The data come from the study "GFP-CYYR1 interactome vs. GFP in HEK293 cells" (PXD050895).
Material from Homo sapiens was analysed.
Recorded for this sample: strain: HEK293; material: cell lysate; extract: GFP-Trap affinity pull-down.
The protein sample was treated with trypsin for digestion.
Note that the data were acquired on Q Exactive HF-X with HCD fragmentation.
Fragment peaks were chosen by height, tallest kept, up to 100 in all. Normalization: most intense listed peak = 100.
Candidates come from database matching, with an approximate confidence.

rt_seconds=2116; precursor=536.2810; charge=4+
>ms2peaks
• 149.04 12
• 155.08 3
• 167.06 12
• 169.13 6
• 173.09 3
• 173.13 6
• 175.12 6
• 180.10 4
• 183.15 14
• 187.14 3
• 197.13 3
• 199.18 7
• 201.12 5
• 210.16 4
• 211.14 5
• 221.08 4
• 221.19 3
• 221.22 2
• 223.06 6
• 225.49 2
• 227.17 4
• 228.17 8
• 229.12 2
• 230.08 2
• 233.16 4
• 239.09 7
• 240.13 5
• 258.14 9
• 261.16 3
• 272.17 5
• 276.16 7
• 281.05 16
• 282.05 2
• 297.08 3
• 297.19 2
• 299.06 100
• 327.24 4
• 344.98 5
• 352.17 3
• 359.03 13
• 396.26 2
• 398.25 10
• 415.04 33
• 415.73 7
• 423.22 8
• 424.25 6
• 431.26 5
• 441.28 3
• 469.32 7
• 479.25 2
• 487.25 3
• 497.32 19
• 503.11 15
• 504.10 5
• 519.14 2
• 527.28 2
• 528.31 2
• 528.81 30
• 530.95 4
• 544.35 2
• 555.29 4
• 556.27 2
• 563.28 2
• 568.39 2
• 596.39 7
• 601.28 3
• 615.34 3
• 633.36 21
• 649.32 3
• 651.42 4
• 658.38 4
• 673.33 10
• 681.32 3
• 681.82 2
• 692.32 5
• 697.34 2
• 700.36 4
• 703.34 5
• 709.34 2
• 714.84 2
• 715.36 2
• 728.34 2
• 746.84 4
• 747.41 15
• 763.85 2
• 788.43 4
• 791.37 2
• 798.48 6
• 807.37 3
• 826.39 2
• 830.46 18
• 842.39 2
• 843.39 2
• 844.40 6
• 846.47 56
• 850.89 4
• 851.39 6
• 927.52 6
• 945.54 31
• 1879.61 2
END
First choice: RGALVVEDNDSGVPVEETKK (strong)
Calculated monoisotopic mass: 2141.0964 Da
Precursor mass error: -0.7 ppm
Bond coverage: 5 of 19
Protein: Pseudouridylate synthase 7 homolog (PUS7, Q96PZ0)
Position in protein: 13-32
Taxon: Homo sapiens
Neutral mass: 2141.095 Da
Stretches of unproven order: R1-L4, D8-V13, P14-K20
Ions assigned:
398.25  b4+
415.73  y7++
469.32  a5+
497.32  b5+
568.39  a6+
596.39  b6+
709.34  y13++
830.46  y7+